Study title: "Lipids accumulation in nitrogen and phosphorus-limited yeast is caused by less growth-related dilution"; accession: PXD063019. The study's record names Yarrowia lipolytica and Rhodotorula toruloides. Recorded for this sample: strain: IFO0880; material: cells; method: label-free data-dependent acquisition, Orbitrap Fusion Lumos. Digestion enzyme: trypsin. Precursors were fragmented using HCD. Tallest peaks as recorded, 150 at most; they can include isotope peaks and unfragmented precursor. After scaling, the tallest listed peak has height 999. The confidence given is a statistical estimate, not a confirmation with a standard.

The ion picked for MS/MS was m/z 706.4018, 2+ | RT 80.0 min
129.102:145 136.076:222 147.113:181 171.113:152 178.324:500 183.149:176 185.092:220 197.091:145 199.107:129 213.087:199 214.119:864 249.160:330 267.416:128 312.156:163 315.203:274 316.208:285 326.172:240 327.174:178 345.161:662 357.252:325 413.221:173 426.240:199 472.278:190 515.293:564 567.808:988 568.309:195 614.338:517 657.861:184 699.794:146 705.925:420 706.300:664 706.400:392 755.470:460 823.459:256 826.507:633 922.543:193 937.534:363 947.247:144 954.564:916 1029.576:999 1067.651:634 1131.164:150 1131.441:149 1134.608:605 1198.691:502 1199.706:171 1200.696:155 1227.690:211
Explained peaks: 147.113 -> y1 | 357.252 -> y3 | 472.278 -> y4 | 755.470 -> y7 | 826.507 -> y8 | 954.564 -> y9 | 1067.651 -> y10 | 1198.691 -> y11 | 214.119 -> b2 | 345.161 -> b3 | 129.102 -> y1-18 | 937.534 -> y9-17 | 197.091 -> b2-17 | 1134.608 -> b11-18 | 171.113 -> internal GI | 185.092 -> internal DP-28 | 213.087 -> internal DP | 326.172 -> internal LDP
Candidates: {"VNMIQAGILDPLK": "confident"}
Modified residues: none | Chemical formula: C63H110N16O18S | Calculated mass: 1410.7905 Da | Error: -1.0 ppm | Neutral mass: 1410.789 Da | Specificity: one end was not made by the enzyme | Residues the ladder does not order: V1-N2, G7-L9, P11-L12